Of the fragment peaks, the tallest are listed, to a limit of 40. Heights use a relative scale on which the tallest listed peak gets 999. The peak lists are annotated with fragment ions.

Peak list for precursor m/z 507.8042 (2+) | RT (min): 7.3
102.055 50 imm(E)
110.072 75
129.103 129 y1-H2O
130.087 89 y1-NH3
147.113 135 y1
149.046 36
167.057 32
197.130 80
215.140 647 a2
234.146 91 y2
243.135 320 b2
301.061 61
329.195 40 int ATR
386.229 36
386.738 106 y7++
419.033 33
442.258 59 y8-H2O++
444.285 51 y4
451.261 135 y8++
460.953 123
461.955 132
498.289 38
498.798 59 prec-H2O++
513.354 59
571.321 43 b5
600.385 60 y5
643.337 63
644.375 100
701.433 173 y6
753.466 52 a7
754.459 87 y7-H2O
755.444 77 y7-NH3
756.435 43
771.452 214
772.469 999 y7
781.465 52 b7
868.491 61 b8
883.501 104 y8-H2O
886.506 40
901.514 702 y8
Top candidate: IEATRPLSK
Certainty: 99%
Runners-up: none
Elemental formula: C44H79N13O14 | Monoisotopic mass: 1013.5869 Da | Precursor mass error: +6.8 ppm | Matched intensity: 79% | Bonds covered: 7 of 8 | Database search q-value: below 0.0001 | Protein: Small ribosomal subunit protein uS17m (MRPS17, Q03246) | Residues: 60-68 | Protein's organism: Saccharomyces cerevisiae | Residues whose order the peaks leave open: P6-L7

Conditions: Taxonomy: Saccharomyces cerevisiae. Experimental condition: material: mitochondria; genotype: wild type; method: Orbitrap Exploris 480, DDA positive mode. Proteins were digested with trypsin. MS2 fragmentation method: HCD.